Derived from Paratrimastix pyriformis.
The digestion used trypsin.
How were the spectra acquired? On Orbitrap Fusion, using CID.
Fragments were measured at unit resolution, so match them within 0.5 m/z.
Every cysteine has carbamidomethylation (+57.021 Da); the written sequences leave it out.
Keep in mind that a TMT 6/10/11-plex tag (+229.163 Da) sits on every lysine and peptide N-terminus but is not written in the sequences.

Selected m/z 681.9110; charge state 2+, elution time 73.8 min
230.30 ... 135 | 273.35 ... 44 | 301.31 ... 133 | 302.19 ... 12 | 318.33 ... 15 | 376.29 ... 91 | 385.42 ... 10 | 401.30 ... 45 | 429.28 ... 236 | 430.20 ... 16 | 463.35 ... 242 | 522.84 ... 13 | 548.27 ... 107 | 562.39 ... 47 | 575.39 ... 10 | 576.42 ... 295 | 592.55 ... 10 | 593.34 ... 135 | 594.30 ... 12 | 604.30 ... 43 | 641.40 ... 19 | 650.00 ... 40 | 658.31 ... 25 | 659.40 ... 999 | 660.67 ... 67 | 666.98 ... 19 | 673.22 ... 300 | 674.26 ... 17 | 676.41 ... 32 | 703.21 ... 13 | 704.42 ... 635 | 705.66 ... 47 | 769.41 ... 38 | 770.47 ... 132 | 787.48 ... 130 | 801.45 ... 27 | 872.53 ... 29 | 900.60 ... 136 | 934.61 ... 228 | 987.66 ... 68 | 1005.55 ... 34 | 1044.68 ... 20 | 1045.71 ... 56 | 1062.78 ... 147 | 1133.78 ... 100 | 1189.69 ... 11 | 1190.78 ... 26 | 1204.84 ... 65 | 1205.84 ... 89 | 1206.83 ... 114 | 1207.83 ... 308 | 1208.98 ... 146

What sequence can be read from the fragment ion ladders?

With a charge of 2+, the precursor at m/z 681.9110 amounts to 1361.807 Da as a neutral molecule.

y ladder (C-terminus first), start = water + proton (19.018):
y1 376.29: +357.27 = K(+229.16)
y2 463.35: +87.06 = S
y3 562.39: +99.04 = V
y4 659.40: +97.01 = P
y5 787.48: +128.08 = Q
y6 934.61: +147.13 = F
y7 1062.78: +128.17 = Q
Beyond the last y ion, up to the whole peptide (MH+): 300.03 = A with the terminal +229.16

b series, read from the N-terminus, beginning at a proton (1.007):
b1 301.31: +300.30 = A with the terminal +229.16
b2 429.28: +127.97 = Q
b3 576.42: +147.14 = F
b4 704.42: +128.00 = Q
b5 801.45: +97.03 = P
b6 900.60: +99.15 = V
b7 987.66: +87.06 = S
Whole peptide (MH+, less water) minus the last b ion: 357.14 = K(+229.16)

AQFQPVSK matches; calculated mass 1361.807 Da.

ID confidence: 0.99
Annotation: 376.29 y(1) +K; 463.35 y(2) +S; 562.39 y(3) +V; 659.40 y(4) +P; 787.48 y(5) +Q; 934.61 y(6) +F; 1062.78 y(7) +Q; 301.31 b(1) +A; 429.28 b(2) +Q; 576.42 b(3) +F; 704.42 b(4) +Q; 801.45 b(5) +P; 900.60 b(6) +V; 987.66 b(7) +S; 769.41 y(5)-H2O; 770.47 y(5)-NH3; 1044.68 y(7)-H2O; 1045.71 y(7)-NH3; 273.35 a(1); 401.30 a(2); 548.27 a(3); 676.41 a(4); 872.53 a(6); 673.22 prec-H2O^2; 430.20 b(2) iso1